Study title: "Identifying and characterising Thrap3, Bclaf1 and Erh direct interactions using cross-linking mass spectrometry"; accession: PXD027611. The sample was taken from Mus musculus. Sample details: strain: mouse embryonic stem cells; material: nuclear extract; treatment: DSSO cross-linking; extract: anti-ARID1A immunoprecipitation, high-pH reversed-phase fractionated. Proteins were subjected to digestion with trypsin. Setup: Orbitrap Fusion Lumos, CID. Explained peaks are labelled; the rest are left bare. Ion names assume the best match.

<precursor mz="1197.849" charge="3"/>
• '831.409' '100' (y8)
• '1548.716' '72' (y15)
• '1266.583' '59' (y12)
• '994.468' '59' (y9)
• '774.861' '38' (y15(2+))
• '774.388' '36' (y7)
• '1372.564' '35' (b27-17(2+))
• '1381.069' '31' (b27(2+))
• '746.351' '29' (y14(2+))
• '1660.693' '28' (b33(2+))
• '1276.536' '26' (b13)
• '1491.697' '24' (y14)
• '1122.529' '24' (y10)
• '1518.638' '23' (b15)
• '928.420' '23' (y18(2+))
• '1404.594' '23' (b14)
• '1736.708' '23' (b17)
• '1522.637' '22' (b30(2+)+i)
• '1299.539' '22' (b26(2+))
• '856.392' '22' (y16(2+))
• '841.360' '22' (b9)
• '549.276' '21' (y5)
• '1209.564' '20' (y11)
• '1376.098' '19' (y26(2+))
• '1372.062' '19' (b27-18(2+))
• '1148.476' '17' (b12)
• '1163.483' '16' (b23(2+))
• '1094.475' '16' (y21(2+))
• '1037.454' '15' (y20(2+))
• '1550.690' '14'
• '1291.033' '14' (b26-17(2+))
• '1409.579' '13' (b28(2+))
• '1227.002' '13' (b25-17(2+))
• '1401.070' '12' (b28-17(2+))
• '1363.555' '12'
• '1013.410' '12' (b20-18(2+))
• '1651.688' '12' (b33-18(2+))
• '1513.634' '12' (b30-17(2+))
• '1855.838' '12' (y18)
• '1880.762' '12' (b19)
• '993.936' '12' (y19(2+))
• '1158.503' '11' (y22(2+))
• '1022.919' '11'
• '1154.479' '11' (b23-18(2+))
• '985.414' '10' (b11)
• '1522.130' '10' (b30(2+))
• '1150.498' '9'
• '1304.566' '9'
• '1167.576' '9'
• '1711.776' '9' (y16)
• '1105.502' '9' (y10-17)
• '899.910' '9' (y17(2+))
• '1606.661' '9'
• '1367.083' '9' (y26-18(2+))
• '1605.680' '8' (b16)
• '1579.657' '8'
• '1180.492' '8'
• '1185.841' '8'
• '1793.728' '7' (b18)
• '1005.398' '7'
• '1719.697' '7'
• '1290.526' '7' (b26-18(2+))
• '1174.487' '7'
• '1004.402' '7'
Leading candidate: SGGQMHSGVGSYQQNSMGSYGPQGSQYGPQGGYPR
Certainty: secure, 99%
Modifications: none
Elemental formula: C150H219N47O53S2
Calculated mass: 3590.5328 Da
Intensity explained: 90%
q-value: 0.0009
Protein: AT-rich interactive domain-containing protein 1A (Arid1a, A2BH40)
Protein's organism: Mus musculus
Precursor neutral mass: 3590.525 Da
Termini: one end was not made by the enzyme
Order taken from the database: S1-V9, G10-S11, P22-Q23, P29-Q30, G31-Y33, P34-R35